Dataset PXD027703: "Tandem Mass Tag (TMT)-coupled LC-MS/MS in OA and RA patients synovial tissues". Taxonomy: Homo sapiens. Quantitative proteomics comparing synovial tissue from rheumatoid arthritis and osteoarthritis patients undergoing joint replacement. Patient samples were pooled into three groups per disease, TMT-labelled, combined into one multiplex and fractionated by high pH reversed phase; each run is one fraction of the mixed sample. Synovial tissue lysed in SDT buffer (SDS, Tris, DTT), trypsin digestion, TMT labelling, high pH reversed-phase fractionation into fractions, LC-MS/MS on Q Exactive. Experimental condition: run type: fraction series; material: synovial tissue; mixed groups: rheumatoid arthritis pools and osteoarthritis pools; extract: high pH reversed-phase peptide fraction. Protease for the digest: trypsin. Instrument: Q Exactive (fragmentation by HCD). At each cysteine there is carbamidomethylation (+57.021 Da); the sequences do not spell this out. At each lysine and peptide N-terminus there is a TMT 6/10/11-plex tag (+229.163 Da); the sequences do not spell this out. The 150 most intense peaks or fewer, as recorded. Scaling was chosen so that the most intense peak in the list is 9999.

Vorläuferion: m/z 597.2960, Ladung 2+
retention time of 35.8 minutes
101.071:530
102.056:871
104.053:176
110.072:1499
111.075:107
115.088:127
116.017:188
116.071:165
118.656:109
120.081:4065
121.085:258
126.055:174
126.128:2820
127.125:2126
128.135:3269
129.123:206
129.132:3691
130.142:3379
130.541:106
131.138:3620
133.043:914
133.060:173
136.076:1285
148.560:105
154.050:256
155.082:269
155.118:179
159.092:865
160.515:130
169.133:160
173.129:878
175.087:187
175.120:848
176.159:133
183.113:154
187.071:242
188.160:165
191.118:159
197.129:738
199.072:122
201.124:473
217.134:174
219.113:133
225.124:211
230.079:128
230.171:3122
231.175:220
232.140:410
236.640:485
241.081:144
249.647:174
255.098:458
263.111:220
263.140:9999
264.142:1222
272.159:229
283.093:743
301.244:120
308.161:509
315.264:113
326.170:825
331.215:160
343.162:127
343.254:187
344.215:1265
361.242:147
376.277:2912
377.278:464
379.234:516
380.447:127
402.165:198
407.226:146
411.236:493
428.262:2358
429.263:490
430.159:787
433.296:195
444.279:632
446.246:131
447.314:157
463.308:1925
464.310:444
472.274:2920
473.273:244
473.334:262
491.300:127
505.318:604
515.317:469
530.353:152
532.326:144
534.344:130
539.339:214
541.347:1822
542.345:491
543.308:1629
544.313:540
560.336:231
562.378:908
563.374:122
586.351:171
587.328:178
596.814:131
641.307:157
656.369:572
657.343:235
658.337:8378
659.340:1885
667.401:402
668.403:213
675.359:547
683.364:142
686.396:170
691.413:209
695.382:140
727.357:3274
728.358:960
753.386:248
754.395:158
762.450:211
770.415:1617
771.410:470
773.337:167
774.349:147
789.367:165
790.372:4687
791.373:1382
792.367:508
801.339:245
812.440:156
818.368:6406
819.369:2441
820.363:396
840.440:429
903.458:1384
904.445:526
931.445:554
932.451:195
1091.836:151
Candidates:
- NQADCIPF	good, 95%
PTMs: only the fixed ones; Elemental formula: C49[13C]4H81N12[15N]O16S; Share of listed intensity explained: 62%; Backbone bonds with an ion: 6 of 7; Protein: Myeloperoxidase (MPO, P05164); Protein positions: 305-312; Taxon: Homo sapiens; Precursor neutral mass: 1192.577 Da; Termini: one end was not made by the enzyme
Interpreted peaks: 263.140: y2 +PF | 344.215: b1 +N | 472.274: b2 +Q | 543.308: b3 +A | 658.337: b4 +D | 818.368: b5 +C | 931.445: b6 +I | 641.307: b4-NH3 | 801.339: b5-NH3 | 444.279: a2 | 515.317: a3 | 790.372: a5 | 903.458: a6 | 187.071: internal-AD | 101.071: imm. Q | 120.081: imm. F | 133.043: imm. C(cam) | 230.171: intact tag | 126.128: tag reporter | 127.125: tag reporter | 128.135: tag reporter | 129.132: tag reporter | 130.142: tag reporter | 131.138: tag reporter | 121.085: imm. F isotope | 231.175: intact tag isotope | 264.142: y2 isotope | 473.273: b2 isotope | 544.313: b3 isotope | 659.340: b4 isotope | 791.373: a5 isotope | 819.369: b5 isotope | 932.451: b6 isotope